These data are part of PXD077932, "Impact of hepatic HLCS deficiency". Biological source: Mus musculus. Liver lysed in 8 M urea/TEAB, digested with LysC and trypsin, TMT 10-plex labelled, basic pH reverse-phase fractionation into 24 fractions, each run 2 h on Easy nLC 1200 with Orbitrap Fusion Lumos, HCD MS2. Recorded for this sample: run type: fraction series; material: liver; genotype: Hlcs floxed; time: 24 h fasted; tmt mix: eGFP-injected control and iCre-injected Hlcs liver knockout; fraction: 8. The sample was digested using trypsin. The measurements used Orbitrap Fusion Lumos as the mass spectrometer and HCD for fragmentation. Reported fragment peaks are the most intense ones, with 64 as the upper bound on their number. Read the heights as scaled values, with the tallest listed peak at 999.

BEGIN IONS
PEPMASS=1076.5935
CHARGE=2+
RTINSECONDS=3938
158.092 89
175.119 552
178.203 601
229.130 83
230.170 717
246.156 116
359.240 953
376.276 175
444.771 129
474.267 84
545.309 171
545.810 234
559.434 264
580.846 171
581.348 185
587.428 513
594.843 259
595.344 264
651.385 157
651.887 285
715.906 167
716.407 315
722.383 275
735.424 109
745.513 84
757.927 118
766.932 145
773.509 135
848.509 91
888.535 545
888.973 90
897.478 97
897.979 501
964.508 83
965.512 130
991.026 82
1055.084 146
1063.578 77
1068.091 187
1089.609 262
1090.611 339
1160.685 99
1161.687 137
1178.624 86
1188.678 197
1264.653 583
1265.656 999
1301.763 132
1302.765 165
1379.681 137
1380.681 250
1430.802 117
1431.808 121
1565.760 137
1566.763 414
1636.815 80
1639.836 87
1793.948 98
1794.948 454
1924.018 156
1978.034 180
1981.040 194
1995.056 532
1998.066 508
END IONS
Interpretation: (+229.16)-K(+229.16)WDSNVIETFDIAR
How sure: 99%
Modified residues: a TMT 6/10/11-plex tag on the N-terminus and a TMT 6/10/11-plex tag on K1
Error: -0.3 ppm
Backbone bonds with an ion: 11 of 13
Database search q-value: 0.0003
Protein's organism: Mus musculus
Measured neutral mass: 2151.172 Da
Ions assigned: y1-17 at 158.092, y1 at 175.119, y2-17 at 229.130, whole tag at 230.170, y2 at 246.156, y3 at 359.240, y4 at 474.267, a1 at 559.434, b1 at 587.428, b7(2+) at 651.385, b8(2+) at 715.906, y6 at 722.383, a2 at 745.513, b2 at 773.509, b3 at 888.535, b11(2+) at 897.478, y8 at 964.508, y9 at 1063.578, p-17(2+) at 1068.091, b5 at 1089.609, b5 13C at 1090.611, a6 at 1160.685, a6 13C at 1161.687, b6 at 1188.678, y11 at 1264.653, b7 at 1301.763, b7 13C at 1302.765, y12 at 1379.681, b8 at 1430.802, b8 13C at 1431.808, y13 at 1565.760, b11 at 1793.948